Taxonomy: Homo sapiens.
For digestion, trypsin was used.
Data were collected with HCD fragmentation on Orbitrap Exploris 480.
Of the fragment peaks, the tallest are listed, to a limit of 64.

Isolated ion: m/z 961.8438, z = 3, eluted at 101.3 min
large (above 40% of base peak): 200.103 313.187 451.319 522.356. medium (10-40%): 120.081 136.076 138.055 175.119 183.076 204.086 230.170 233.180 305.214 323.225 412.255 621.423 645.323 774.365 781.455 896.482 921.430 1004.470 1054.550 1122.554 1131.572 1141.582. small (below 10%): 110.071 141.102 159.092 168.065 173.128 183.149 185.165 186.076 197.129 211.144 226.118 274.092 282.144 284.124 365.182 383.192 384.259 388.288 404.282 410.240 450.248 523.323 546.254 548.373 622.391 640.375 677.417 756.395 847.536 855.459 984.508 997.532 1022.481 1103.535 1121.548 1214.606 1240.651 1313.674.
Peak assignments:
y1 +K[+304.2071]: 451.32
y2 +A: 522.36
y3 +V: 621.42
y4 +C[+57.0215]: 781.46
y5 +D: 896.48
y6 +T: 997.53
y7 +G: 1054.55
y8 +S: 1141.58
y9 +V: 1240.65
y18^2+: 1131.57
b2 +AQ: 200.10
b3 +L: 313.19
b4 +V: 412.26
b6 +PL: 622.39
y18-H2O^2+: 1122.55
b2-NH3: 183.08
a4: 384.26
int PL-CO: 183.15
int VP: 197.13
int PL: 211.14
int PPS: 282.14
int PPST: 383.19
int PPSTY: 546.25
int PPSTYV: 645.32
imm F: 120.08
imm Y: 136.08
tag ion: 305.21
Peptide: AQLVPLPPSTYVEFTVSGTDC[+57.0215]VAK[+304.2071] - 0.99
Mods: carbamidomethylation on C21 and a TMTpro tag on K24; Elemental formula: C124[13C]7H208N28[15N]2O40S; Monoisotopic mass: 2882.5060 Da; Precursor error: +1.2 ppm; Intensity explained: 69%; Backbone bonds with an ion: 13 of 23; Source protein: Alpha-2-HS-glycoprotein (AHSG, P02765); Location: 188-211; Taxon: Homo sapiens; Precursor neutral mass: 2882.510 Da